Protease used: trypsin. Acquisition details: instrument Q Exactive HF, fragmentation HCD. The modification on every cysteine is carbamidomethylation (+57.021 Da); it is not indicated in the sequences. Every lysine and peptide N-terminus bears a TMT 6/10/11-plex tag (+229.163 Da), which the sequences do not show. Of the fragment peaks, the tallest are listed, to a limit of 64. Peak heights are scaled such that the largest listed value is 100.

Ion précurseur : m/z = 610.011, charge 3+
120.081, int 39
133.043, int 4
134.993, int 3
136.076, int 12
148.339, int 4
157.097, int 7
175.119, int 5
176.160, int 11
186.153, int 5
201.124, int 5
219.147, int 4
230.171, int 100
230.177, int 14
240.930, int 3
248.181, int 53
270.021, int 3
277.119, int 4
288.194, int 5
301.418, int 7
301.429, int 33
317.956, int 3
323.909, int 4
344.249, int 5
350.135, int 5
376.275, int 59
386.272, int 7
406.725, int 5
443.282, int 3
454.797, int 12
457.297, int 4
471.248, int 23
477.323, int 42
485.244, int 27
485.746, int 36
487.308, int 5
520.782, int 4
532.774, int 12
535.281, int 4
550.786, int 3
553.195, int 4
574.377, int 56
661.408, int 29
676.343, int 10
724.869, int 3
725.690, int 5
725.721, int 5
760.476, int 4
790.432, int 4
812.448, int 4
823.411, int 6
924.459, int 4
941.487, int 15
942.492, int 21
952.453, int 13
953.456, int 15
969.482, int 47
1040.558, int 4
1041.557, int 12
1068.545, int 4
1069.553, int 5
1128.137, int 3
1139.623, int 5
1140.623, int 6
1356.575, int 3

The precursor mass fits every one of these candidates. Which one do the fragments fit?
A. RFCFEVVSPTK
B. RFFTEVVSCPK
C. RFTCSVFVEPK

RFCFEVVSPTK, choice A. Per candidate, the matched b and y ions number 9 for A, 2 for B and 2 for C.

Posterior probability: 99%
Fragment annotation:
* 120.081 = Imm-F
* 133.043 = Imm-C(cam)
* 230.171 = tag ion
* 376.275 = y1
* 386.272 = b1
* 477.323 = y2
* 485.244 = b5²⁺
* 574.377 = y3
* 661.408 = y4
* 760.476 = y5
* 823.411 = b4-NH3
* 941.487 = a5
* 952.453 = b5-NH3
* 953.456 = b5-NH3 M+1
* 969.482 = b5
* 1040.558 = a6
* 1068.545 = b6
* 1069.553 = b6 M+1